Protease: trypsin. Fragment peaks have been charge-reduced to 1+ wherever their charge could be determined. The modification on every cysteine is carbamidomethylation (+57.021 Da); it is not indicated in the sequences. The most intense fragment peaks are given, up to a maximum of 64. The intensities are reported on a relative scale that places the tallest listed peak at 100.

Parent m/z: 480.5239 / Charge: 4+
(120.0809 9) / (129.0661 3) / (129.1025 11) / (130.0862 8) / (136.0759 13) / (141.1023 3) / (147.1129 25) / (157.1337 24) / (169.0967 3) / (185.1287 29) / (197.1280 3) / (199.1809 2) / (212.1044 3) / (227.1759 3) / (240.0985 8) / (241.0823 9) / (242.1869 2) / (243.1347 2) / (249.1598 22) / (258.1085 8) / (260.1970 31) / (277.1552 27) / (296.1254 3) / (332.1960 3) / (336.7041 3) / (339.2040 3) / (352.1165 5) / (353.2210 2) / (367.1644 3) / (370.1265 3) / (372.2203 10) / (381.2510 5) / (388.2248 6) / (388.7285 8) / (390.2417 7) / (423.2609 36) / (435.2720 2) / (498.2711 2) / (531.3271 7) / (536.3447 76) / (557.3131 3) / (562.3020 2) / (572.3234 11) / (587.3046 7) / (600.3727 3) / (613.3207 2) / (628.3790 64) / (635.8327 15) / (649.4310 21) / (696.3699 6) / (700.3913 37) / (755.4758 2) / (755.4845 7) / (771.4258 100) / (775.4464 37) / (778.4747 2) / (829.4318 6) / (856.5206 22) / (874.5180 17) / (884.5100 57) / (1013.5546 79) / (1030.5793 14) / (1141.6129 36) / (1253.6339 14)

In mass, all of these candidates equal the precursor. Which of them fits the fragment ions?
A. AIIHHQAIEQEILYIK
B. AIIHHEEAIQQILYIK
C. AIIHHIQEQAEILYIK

A, AIIHHQAIEQEILYIK.

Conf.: firm, 99%
Fragment matches:
mz,ion
771.43,b7
1013.55,b9
536.34,y4
884.51,b8
700.39,b6
423.26,y3
1141.61,b10
260.20,y2
185.13,b2
277.16,internal LY
147.11,y1
157.13,a2
249.16,internal LY-28
856.52,a8
649.43,y5
635.83,b11(2+)
1253.63,b11-17
136.08,Y immonium
129.10,y1-18
258.11,internal EQ
240.10,internal EQ-18
130.09,y1-17
390.24,internal ILY
227.18,internal II
562.30,b10-18(2+)
242.19,y2-18
498.27,b9-18(2+)
243.13,internal IE
778.47,y6
435.27,b4
199.18,internal II-28